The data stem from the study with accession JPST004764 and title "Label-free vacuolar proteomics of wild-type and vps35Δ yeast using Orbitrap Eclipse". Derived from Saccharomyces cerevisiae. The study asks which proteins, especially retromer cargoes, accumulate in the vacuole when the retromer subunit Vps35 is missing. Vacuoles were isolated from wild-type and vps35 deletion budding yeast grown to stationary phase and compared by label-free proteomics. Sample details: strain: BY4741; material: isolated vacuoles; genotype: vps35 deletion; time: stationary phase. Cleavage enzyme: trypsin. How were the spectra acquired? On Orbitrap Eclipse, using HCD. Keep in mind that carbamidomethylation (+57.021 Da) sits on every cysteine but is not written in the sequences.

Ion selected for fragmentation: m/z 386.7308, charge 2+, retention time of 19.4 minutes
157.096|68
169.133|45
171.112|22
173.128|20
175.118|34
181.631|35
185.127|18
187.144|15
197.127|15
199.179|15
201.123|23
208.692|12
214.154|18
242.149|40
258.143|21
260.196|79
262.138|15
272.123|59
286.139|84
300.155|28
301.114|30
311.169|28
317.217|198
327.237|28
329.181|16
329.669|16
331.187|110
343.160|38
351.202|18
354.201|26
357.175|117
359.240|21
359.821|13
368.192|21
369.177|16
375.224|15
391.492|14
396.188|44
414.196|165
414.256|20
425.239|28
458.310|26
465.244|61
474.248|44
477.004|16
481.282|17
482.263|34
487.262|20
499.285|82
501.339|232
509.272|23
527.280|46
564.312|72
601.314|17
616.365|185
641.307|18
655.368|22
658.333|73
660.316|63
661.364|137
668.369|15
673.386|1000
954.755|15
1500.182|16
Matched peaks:
260.20  y2
317.22  y3
501.34  y5
616.37  y6
673.39  y7
157.10  b2
272.12  b3
171.11  internal-GI
185.13  internal-LA
242.15  internal-LAG
286.14  internal-GDL
300.16  internal-DLA
357.18  internal-GDLA
Putative peptide: VGDLAGIK - 98%
Mods: none
Molecular formula: C34H61N9O11
Theoretical neutral mass: 771.4491 Da
Intensity explained: 55%
Protein: Alcohol dehydrogenase 3, mitochondrial (ADH3, P07246)
Residues: 112-119
Neutral mass: 771.447 Da
Order not fixed by the main ion series: L4-A5, I7-K8